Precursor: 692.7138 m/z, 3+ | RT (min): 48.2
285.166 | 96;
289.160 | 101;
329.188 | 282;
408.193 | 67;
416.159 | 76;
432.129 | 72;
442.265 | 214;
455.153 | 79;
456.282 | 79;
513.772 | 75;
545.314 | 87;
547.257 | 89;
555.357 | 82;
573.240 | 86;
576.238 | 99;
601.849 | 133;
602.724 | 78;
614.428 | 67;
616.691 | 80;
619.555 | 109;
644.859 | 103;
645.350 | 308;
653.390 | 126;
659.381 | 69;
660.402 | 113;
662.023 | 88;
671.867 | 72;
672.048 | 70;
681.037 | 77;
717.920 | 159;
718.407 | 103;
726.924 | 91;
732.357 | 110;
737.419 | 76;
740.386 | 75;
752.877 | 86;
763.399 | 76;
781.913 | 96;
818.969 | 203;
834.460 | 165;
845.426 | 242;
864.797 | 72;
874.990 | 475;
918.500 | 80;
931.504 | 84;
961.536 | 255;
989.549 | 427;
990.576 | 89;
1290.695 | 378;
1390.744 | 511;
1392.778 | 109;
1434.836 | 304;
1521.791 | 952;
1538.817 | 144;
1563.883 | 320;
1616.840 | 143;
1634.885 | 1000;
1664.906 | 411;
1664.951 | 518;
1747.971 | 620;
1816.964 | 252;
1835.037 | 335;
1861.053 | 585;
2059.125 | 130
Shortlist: {"NTLLIMTSNVGSSVIEKGGR": 0.90}
Modifications: none
Molecular formula: C87H154N26O30S
Bond coverage: 9 of 19
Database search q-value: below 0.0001
Order not shown by the fragments: N1-T2, S8-V10, G11-V14, I15-K17, G18-R20
Assigned peaks:
- 289.160: y3
- 659.381: y6
- 989.549: y10
- 645.350: y13²⁺
- 1390.744: y14
- 1521.791: y15
- 1634.885: y16
- 1747.971: y17
- 1861.053: y18
- 329.188: b3
- 442.265: b4
- 555.357: b5
- 752.877: y15-NH3²⁺
- 1616.840: y16-H2O

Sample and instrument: Sample from Arabidopsis thaliana. Sample details: material: seedlings; time: 10 days; extract: anti-GFP immunoprecipitation. Enzyme used for proteolysis: trypsin. Acquisition: CID on timsTOF Pro.